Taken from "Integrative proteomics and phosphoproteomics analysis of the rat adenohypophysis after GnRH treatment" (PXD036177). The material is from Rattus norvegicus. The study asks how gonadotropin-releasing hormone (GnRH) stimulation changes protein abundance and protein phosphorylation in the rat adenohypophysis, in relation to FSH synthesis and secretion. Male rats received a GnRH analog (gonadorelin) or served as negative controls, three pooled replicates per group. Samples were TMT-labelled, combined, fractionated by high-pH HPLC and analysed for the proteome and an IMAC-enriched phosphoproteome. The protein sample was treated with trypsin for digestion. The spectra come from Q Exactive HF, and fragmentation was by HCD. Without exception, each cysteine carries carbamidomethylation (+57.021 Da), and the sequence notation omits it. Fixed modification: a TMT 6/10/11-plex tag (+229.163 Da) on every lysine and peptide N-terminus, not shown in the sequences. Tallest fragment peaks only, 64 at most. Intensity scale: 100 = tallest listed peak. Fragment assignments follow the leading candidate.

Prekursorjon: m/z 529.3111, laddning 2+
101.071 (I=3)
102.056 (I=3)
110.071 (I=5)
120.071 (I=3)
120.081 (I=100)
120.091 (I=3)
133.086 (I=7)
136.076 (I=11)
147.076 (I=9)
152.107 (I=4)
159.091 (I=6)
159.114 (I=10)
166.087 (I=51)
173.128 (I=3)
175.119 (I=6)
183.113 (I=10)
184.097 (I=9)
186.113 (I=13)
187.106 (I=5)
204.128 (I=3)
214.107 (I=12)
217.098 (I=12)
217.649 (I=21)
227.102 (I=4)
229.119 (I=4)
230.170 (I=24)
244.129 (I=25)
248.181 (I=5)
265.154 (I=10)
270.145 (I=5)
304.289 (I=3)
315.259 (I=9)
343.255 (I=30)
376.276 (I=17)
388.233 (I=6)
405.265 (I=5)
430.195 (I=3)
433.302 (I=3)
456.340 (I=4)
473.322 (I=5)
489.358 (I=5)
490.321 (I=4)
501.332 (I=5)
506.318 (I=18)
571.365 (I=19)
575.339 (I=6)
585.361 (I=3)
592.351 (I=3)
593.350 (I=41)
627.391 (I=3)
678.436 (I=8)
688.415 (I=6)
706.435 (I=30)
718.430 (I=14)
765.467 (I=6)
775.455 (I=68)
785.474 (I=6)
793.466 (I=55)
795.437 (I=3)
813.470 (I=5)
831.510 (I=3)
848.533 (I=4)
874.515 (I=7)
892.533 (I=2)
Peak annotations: 166.087 [y1] | 265.154 [y2] | 343.255 [b1] | 506.318 [b2] | 593.350 [b3] | 706.435 [b4] | 793.466 [b5] | 892.533 [b6] | 575.339 [b3-H2O] | 775.455 [b5-H2O] | 315.259 [a1] | 678.436 [a4] | 765.467 [a5] | 159.114 [int(SV-CO)] | 187.106 [int(SV)] | 120.081 [immonium F] | 136.076 [immonium Y] | 230.170 [tag ion]
Assignment: IYSISVF (0.85); else LYSLSVF (0.05); else IYSLSVF (0.05)
Calculated mass: 1056.6058 Da
Precursor error: +1.7 ppm
Neutral mass: 1056.608 Da
Residues the ladder does not order: none